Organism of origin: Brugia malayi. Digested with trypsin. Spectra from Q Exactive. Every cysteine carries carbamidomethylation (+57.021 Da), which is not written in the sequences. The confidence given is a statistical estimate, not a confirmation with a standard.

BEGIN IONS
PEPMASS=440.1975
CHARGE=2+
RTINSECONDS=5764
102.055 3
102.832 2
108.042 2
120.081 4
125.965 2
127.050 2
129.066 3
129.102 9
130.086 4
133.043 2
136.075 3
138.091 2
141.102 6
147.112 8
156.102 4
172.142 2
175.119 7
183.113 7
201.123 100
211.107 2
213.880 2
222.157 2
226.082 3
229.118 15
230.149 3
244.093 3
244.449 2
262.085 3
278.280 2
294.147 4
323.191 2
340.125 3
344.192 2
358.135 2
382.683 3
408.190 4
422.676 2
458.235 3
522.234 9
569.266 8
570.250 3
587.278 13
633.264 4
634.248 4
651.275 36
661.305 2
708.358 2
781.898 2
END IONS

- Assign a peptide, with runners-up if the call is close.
  DLENNM[Oxidation]K
Confidence in the match: 0.99
Competing matches: none close

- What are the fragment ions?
  y1 = 147.11; y2 = 294.15; y3 = 408.19; y4 = 522.23; y5 = 651.28; y6²⁺ = 382.68; b2 = 229.12; y1-H2O = 129.10; y1-NH3 = 130.09; y2-CH4SO = 230.15; y3-CH4SO = 344.19; y4-CH4SO = 458.24; y5-CH4SO = 587.28; y5-H2O = 633.26; y5-NH3 = 634.25; b2-H2O = 211.11; a2 = 201.12; int EN-H2O = 226.08; int EN = 244.09; int NM[Oxidation] = 262.09; int ENN-H2O = 340.13; int ENN = 358.14; E immonium = 102.06

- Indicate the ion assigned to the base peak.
  The ion at m/z 201.123 is a2, corresponding to the first 2 residues (DL), charge 1+, minus CO.

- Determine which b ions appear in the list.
  b2.